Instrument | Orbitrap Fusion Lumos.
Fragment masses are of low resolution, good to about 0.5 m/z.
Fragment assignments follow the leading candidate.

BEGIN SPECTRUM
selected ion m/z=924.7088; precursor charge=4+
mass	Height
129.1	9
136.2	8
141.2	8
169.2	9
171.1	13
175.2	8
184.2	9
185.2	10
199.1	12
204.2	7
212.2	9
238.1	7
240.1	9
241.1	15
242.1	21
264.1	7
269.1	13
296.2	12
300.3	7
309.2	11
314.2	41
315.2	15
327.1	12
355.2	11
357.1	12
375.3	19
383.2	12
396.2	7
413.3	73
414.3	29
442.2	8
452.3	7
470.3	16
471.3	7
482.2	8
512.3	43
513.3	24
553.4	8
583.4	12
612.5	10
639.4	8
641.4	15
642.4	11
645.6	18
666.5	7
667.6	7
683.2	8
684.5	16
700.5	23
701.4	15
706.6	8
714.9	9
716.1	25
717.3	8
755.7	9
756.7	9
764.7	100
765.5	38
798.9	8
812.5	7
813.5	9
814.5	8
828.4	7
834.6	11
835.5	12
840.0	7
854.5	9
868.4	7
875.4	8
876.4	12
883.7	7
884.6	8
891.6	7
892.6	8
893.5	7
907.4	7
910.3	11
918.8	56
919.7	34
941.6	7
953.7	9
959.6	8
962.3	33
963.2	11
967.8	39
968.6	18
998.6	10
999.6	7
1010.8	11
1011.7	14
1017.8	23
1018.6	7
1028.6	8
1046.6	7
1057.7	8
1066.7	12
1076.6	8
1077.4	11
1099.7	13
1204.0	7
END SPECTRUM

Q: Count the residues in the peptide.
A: 36 residues.

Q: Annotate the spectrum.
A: y1 = 175.2, y3 = 375.3, y6 = 700.5, y7 = 813.5, y8 = 941.6, y9 = 998.6, y10 = 1099.7, y13++ = 716.1, y14++ = 764.7, y18++ = 967.8, y18+++ = 645.6, b2 = 171.1, b3 = 242.1, b4 = 355.2, b5 = 470.3, b6 = 583.4, b7 = 684.5, b10 = 959.6, b11 = 1046.6, y19-H3PO4++ = 962.3, b5-H2O = 452.3, b7-H2O = 666.5, b9-H2O = 854.5, b11-H2O = 1028.6, y18-H3PO4++ or y17++ = 918.8, b5 isotope = 471.3, y9 isotope = 999.6

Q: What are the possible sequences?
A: IGALDLTTSSSPTTTTQSPAAS(+79.97)PPPHTGQIPLDLSR, probability 0.99

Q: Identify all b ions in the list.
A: b2, b3, b4, b5, b6, b7, b10 and b11.

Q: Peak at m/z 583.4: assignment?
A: m/z: 583.4 | Ion: b6 | Description: the first 6 residues (IGALDL), charge 1+